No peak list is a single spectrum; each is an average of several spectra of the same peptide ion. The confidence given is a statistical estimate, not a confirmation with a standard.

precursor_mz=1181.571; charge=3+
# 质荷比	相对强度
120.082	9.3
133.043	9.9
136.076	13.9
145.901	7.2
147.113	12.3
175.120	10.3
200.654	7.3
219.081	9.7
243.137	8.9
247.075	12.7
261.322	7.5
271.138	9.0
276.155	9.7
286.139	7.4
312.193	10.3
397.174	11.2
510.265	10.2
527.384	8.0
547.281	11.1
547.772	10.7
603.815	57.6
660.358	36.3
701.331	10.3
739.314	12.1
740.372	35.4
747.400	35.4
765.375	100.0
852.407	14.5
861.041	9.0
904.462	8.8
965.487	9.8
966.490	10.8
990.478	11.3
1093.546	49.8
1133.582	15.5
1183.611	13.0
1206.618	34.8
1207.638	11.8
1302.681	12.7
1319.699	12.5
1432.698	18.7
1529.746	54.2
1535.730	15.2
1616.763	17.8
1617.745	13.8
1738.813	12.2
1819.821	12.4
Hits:
- DMIQNHLLQ(deam)ILC(cam)MIAMSPPSDLSADSIRDEK 0.95
Assigned peaks:
133.043  immonium C(cam)
147.113  y1
219.081  a2
243.137  internal LQ(deam)
247.075  b2
276.155  y2
397.174  internal PPSD
547.281  y4
547.772  b9++
660.358  y5
739.314  b6
747.400  y6
765.375  y14++
852.407  b7
965.487  b8
966.490  y18++
1133.582  y10
1207.638  b10
1302.681  b11-H2O
1432.698  y13
1529.746  y14
1616.763  y15
1617.745  y15 isotope

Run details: Organism of origin: Escherichia coli. Which fragmentation method? HCD.